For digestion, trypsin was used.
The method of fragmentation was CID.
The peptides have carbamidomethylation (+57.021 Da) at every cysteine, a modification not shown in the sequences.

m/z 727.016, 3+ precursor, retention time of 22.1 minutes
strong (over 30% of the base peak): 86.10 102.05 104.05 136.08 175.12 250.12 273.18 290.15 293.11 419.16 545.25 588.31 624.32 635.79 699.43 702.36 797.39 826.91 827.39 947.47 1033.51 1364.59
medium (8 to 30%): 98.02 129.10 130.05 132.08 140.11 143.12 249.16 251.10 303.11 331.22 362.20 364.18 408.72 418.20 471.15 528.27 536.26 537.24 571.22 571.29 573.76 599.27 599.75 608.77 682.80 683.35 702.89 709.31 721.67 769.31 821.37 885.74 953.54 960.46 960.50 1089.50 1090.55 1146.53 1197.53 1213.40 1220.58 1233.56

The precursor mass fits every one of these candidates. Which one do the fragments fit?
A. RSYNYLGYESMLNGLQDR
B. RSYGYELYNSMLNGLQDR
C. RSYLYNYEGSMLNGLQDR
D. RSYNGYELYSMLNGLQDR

C, i.e. RSYLYNYEGSMLNGLQDR.

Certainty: 99%
Explained peaks: 86.10 (immonium L/I), 102.05 (immonium E), 104.05 (immonium M), 136.08 (immonium Y), 175.12 (y1), 251.10 (int(SY)), 290.15 (y2), 293.11 (int(YE)), 418.20 (y3), 545.25 (b8^2), 571.29 (y5-NH3), 573.76 (b9^2), 588.31 (y5), 608.77 (b10-NH3^2), 682.80 (b11^2), 683.35 (b5), 702.36 (y6), 797.39 (b6), 821.37 (y14-H2O^2), 960.46 (b7), 1033.51 (y9), 1089.50 (b8), 1090.55 (y10), 1146.53 (b9), 1233.56 (b10), 1364.59 (b11)